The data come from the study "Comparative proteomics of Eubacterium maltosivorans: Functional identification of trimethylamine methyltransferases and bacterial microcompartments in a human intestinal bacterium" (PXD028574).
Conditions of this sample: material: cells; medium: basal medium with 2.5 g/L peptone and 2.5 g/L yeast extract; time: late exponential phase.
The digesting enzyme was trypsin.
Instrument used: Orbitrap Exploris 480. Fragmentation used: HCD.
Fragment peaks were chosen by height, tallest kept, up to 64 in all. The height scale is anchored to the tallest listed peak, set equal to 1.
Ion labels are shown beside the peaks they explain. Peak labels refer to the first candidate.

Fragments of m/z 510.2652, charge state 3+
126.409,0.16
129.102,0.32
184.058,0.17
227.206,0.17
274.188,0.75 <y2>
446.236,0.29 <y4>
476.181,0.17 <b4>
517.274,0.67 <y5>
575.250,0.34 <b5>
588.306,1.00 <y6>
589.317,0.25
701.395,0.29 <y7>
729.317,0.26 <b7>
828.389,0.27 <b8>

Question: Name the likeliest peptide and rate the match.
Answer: METNVPGVLAAGDVR (99%)

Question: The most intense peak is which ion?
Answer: What appears at m/z 588.306 is y6, namely the last 6 residues (AAGDVR), charge 1+.

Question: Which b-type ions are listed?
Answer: b4, b5, b7 and b8.

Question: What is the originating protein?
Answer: FAD-binding protein (CPZ25_013410, A0A4P9CC13), residues 270 to 284.

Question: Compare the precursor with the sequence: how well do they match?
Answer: Since the calculated m/z is 510.2645, the error works out to +1.5 ppm.